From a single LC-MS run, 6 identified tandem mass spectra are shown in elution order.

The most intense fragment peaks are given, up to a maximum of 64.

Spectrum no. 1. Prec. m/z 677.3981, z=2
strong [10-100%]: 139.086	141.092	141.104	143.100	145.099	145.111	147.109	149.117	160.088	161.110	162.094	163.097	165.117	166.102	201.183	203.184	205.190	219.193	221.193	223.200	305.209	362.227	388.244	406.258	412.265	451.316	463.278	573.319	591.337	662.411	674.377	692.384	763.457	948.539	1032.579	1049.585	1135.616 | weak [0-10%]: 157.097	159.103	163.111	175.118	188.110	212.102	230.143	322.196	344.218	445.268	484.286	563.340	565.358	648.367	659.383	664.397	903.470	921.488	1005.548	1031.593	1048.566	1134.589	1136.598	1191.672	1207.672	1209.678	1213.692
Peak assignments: 305.209 -> intact tag; 406.258 -> b_1+; 445.268 -> b_2-H2O+; 451.316 -> y_1+; 463.278 -> b_2+; 563.340 -> a_3+; 565.358 -> y_2+; 591.337 -> b_3+; 662.411 -> y_3+; 674.377 -> b_4-H2O+; 692.384 -> b_4+; 763.457 -> y_4+; 903.470 -> b_6+; 948.539 -> y_6+
Interpretation: (+304.21)-TGQTPNK(+304.21), probability 0.99

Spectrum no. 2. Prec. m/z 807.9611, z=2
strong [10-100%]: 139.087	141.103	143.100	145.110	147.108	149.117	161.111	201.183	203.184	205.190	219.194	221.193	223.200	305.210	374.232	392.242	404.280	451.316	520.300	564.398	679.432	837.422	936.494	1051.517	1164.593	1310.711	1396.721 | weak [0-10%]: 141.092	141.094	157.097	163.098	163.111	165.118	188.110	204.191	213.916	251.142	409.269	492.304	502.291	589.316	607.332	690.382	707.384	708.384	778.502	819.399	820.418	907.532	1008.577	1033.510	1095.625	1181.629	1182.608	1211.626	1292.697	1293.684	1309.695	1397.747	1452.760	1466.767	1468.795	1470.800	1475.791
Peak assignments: 305.210 -> intact tag; 392.242 -> b_1+; 451.316 -> y_1+; 492.304 -> a_2+; 502.291 -> b_2-H2O+; 520.300 -> b_2+; 564.398 -> y_2+; 589.316 -> b_3-H2O+; 607.332 -> b_3+; 679.432 -> y_3+; 690.382 -> b_4-H2O+; 708.384 -> b_4+; 778.502 -> y_4+; 819.399 -> b_5-H2O+; 837.422 -> b_5+; 907.532 -> y_5+; 936.494 -> b_6+; 1008.577 -> y_6+; 1033.510 -> b_7-H2O+; 1051.517 -> b_7+; 1095.625 -> y_7+; 1164.593 -> b_8+
Interpretation: (+304.21)-SQSTEVDIK(+304.21), probability 0.99

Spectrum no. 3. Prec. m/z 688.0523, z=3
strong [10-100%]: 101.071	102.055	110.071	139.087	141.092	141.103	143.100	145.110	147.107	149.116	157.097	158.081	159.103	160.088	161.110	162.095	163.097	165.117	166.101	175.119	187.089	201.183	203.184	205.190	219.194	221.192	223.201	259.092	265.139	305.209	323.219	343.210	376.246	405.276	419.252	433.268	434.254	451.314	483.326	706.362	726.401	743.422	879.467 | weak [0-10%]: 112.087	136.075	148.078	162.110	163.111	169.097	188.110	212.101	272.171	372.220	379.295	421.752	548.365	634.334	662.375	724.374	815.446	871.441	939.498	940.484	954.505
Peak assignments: 101.071 -> imm Q; 102.055 -> imm E; 112.087 -> imm R-NH3; 175.119 -> y_1+; 305.209 -> intact tag; 343.210 -> y_3+; 372.220 -> y_6++; 405.276 -> a_1+; 421.752 -> y_7++; 433.268 -> b_1+; 662.375 -> b_3+; 726.401 -> y_6-NH3+; 743.422 -> y_6+; 815.446 -> y_14++; 954.505 -> y_8-NH3+
Interpretation: (+304.21)-QTQTQTVEVPFRPAR, probability 0.90

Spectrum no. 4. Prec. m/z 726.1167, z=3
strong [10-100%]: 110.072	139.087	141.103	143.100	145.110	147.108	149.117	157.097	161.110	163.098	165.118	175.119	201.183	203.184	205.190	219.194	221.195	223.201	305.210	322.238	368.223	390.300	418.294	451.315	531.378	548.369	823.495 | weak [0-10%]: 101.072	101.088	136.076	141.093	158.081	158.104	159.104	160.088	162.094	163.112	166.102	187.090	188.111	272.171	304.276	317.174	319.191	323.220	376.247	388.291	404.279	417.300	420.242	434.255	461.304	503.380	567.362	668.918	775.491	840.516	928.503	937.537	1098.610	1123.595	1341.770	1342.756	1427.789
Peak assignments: 305.210 -> intact tag; 390.300 -> a_1+; 418.294 -> b_1+; 451.315 -> y_1+; 503.380 -> a_2+; 531.378 -> b_2+; 548.369 -> y_2+; 668.918 -> y_7++; 775.491 -> y_5+; 823.495 -> y_10++; 840.516 -> b_5+; 928.503 -> int PPDK(+304.21)EG
Interpretation: (+304.21)-ILPPDK(+304.21)EGGLPK(+304.21), probability 0.99

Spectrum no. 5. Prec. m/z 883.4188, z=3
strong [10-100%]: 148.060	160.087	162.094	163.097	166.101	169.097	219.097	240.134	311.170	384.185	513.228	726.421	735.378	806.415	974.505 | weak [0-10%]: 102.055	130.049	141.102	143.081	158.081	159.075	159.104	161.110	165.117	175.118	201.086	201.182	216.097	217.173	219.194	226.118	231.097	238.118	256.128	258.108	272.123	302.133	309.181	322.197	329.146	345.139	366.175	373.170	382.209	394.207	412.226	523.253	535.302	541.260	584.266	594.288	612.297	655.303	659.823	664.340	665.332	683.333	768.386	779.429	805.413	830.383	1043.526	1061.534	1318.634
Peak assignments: 102.055 -> imm E; 130.049 -> y_1-H2O+; 148.060 -> y_1+; 201.086 -> y_2-H2O+; 219.097 -> y_2+; 238.118 -> int PAS-H2O; 240.134 -> int AAP; 256.128 -> int PAS; 272.123 -> y_3-H2O+; 302.133 -> int ATE; 311.170 -> int AAPA; 329.146 -> int QEA; 345.139 -> int SQE; 373.170 -> int AATE; 384.185 -> int PASQ; 513.228 -> int PASQE; 535.302 -> b_2+; 541.260 -> int PAAATE; 584.266 -> int PASQEA; 664.340 -> b_3+; 735.378 -> b_4+; 806.415 -> b_5+; 830.383 -> y_9+; 974.505 -> b_7+; 1043.526 -> b_8-H2O+; 1061.534 -> b_8+; 1318.634 -> b_10+
Interpretation: (+304.21)-TEEAAPASQEAASAEAPAAATEAAE, probability 0.90

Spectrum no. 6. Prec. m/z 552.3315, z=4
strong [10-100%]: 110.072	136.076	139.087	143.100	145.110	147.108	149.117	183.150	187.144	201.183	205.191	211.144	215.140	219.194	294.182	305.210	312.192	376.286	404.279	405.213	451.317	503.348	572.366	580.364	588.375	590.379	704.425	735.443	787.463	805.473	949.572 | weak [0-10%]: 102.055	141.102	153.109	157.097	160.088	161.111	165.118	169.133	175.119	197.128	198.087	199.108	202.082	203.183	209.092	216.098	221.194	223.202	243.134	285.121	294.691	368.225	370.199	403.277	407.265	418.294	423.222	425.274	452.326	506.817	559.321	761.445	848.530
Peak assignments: 102.055 -> imm E; 110.072 -> imm H; 183.150 -> int PI-CO; 187.144 -> int TI-CO; 197.128 -> int TI-H2O; 198.087 -> int NT-H2O; 202.082 -> int SN; 211.144 -> int PI; 215.140 -> int TI; 216.098 -> int NT; 243.134 -> int IE; 294.182 -> int PIT-H2O; 294.691 -> y_2++; 305.210 -> intact tag; 312.192 -> int PIT; 368.225 -> y_3++; 376.286 -> a_1+; 404.279 -> b_1+; 425.274 -> int PITL; 451.317 -> y_1+; 503.348 -> b_2+; 572.366 -> b_3-H2O+; 580.364 -> y_7++; 588.375 -> y_2+; 590.379 -> b_3+; 704.425 -> b_4+; 735.443 -> y_3+; 787.463 -> b_5-H2O+; 805.473 -> b_5+; 848.530 -> y_4+; 949.572 -> y_5+
Interpretation: (+304.21)-VVSNTIEPITLFHK(+304.21), probability 0.99

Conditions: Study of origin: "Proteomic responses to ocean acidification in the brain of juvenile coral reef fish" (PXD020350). Material from Acanthochromis polyacanthus was analysed. Experimental condition: material: whole brain; time: juvenile, 5 weeks old; extract: protein, tryptic peptides, SCX fractionated; mixed channels: control and elevated CO2 (short-term, long-term, inter-generational) for sensitive and tolerant parental phenotypes. Protein digestion was performed with trypsin. Data acquired on Q Exactive HF.